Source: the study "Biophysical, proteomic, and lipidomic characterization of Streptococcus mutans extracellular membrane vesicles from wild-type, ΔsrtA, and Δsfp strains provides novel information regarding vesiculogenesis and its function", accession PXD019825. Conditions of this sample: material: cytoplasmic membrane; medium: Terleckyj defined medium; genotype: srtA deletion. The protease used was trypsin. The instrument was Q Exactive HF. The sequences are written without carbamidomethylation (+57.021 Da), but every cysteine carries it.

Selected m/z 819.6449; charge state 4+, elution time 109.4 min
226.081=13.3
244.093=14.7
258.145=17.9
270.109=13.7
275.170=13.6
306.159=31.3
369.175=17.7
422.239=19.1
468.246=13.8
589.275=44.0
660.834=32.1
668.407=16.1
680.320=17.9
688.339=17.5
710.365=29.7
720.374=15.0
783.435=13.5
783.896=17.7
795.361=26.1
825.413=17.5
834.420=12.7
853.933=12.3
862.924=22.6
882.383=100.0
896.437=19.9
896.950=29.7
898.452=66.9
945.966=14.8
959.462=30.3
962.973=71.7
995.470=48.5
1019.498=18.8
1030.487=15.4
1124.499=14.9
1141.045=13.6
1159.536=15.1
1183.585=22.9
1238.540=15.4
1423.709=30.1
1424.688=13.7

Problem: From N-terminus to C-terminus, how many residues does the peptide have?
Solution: Peptide length = 29 residues.

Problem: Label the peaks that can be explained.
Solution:
- 275.170: y2
- 422.239: y3
- 680.320: y5
- 795.361: y6
- 882.383: y7
- 995.470: y8
- 1124.499: y9
- 1238.540: y10
- 668.407: b6
- 783.435: b7
- 898.452: b8
- 1183.585: b11
- 660.834: b12++
- 710.365: b13++
- 783.896: b14++
- 834.420: b15++
- 862.924: b16++
- 962.973: b18++
- 1019.498: b19++
- 1141.045: b21++
- 258.145: y2-NH3
- 825.413: b15-H2O++
- 853.933: b16-H2O++
- 226.081: int NE-H2O
- 244.093: int NE

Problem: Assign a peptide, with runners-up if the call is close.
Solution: RLGIIDDDGIDHVFTGAELNELSDEEFQK
Confidence: confident
Another precursor seems to contribute: DGHVTEIDSKELVPGDVVLLEAGDVVPADMR (4+, m/z 819.67): y2 306.159, y5 589.275, y6 688.339, y9 959.462, y11 1159.536, b13 1423.709